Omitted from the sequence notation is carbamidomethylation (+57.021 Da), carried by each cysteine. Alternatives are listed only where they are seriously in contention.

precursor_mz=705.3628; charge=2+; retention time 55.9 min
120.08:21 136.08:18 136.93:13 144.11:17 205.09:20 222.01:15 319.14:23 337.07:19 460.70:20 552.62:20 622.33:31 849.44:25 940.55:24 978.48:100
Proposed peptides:
1) GFNIEQVNYAVR: 0.90
Modifications: none; Calculated monoisotopic mass: 1408.7099 Da; Precursor mass error: +0.8 ppm; Bonds covered: 5 of 11; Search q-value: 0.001; Protein: PHD-type domain-containing protein (GSPATT00038052001, A0CFP5); Organism: Paramecium tetraurelia; Measured neutral mass: 1408.711 Da
Fragment ions: 978.48 y8 | 622.33 y5 | 849.44 y7 | 319.14 b3 | 120.08 imm F | 205.09 b2 | 136.08 imm Y

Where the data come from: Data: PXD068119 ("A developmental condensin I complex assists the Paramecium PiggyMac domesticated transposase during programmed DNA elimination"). Material from Paramecium tetraurelia was analysed. The study asks how the Paramecium PiggyMac (Pgm) domesticated transposase and its PgmL partners are targeted during programmed DNA elimination. Proximity labelling proteomes of Pgm and PgmL4a revealed condensin I subunits, and immunoprecipitations of a developmental condensin tested its physical links to the cleavage machinery. The digest was prepared with trypsin. Run on timsTOF Pro 2.